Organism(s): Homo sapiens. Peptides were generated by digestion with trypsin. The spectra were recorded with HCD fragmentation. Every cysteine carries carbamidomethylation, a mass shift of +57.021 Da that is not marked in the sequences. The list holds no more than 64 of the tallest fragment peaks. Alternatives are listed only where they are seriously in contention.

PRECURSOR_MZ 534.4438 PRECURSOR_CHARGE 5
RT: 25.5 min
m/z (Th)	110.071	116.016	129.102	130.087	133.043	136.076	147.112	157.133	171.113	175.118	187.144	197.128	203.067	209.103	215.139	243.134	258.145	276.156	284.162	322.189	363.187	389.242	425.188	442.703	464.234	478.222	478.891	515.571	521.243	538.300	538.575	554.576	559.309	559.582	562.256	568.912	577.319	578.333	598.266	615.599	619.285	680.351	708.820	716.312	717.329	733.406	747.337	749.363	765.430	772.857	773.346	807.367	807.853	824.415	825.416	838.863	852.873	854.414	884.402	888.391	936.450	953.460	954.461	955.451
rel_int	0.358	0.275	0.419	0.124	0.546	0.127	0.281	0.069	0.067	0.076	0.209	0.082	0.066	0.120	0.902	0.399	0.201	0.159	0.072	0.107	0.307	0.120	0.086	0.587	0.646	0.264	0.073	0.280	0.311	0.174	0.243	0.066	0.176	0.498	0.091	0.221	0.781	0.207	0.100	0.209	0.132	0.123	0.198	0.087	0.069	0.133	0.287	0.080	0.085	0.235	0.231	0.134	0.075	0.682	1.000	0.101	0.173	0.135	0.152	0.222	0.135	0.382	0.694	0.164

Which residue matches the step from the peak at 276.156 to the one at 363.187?
Gap: 87.031 | Match: serine (S) | Residue mass: 87.032

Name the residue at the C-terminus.
Lysine, i.e. K.

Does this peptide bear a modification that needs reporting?
None to report.

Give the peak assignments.
147.112 -> y1 +K, 276.156 -> y2 +E, 363.187 -> y3 +S, 464.234 -> y4 +T, 577.319 -> y5 +L, 733.406 -> y7 +GV, 171.113 -> b2 +LG, 708.820 -> b12++, 772.857 -> b13++ +Q, 515.571 -> b13+++, 852.873 -> b14++ +C, 568.912 -> b14+++, 888.391 -> b15++ +A, 129.102 -> y1-H2O, 130.087 -> y1-NH3, 258.145 -> y2-H2O, 559.309 -> y5-H2O, 110.071 -> imm. H, 133.043 -> imm. C(cam)

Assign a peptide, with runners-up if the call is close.
LGEDHKQCVPHDQCACGVLTSEK
Posterior probability: 99%

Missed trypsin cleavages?
Missed after K6; count 1.

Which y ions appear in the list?
y1, y2, y3, y4, y5 and y7.